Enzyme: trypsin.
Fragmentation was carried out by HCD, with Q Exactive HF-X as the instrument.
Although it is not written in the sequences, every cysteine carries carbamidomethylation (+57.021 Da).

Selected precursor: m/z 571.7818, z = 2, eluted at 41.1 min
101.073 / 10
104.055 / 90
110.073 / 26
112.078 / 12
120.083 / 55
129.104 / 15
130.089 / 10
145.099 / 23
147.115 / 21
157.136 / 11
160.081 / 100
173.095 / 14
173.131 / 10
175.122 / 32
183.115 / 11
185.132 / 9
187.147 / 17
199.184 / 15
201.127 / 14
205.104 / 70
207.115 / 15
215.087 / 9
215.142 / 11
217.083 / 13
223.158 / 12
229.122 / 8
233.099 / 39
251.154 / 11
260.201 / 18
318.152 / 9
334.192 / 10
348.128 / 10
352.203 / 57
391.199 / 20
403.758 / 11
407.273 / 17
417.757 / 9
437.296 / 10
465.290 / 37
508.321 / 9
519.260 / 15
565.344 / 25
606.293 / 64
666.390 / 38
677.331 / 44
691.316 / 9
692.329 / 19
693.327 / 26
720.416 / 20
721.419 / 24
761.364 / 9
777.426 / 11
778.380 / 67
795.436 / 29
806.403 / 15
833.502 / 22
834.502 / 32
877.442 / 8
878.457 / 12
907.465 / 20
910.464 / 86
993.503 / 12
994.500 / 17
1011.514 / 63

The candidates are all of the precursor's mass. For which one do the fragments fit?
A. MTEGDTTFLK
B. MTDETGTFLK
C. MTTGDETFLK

Option B. The b and y ion matches total 7 for A, 11 for B and 7 for C.

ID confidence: 99%
Peak labels:
| m/z | ion |
|---|---|
| 104.055 | imm. M |
| 120.083 | imm. F |
| 129.104 | y1-H2O |
| 130.089 | y1-NH3 |
| 147.115 | y1 |
| 205.104 | a2 |
| 215.087 | b2-H2O |
| 233.099 | b2 |
| 260.201 | y2 |
| 348.128 | b3 |
| 407.273 | y3 |
| 508.321 | y4 |
| 565.344 | y5 |
| 666.390 | y6 |
| 777.426 | y7-H2O |
| 795.436 | y7 |
| 910.464 | y8 |
| 993.503 | y9-H2O |
| 1011.514 | y9 |